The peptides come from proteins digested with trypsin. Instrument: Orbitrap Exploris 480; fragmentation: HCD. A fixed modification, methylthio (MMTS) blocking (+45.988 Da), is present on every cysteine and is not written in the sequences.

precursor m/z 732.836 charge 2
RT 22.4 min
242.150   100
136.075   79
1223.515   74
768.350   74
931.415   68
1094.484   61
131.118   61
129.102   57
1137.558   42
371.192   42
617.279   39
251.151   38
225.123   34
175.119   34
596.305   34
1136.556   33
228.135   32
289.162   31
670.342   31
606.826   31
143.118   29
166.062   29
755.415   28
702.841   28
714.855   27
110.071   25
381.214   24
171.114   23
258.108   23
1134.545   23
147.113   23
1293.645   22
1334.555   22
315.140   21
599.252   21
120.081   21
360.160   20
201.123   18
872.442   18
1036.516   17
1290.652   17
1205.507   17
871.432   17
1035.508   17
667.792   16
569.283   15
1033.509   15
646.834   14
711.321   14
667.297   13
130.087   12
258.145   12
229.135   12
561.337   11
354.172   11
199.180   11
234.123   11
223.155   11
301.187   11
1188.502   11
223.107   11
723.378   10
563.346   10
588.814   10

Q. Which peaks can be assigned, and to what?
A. 242.150 -> b2, 136.075 -> Y immonium, 1223.515 -> y10, 768.350 -> y7, 931.415 -> y8, 1094.484 -> y9, 129.102 -> y1-H2O, 371.192 -> b3, 225.123 -> b2-NH3, 596.305 -> y5, 381.214 -> y3, 258.108 -> int(QE), 147.113 -> y1, 1334.555 -> y11-NH3, 120.081 -> F immonium, 1205.507 -> y10-H2O, 667.792 -> y11-H2O(2+)+i, 711.321 -> y6, 667.297 -> y11-H2O(2+), 130.087 -> y1-NH3

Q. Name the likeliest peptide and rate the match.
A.
1. IQEYYGDSQSFK	99%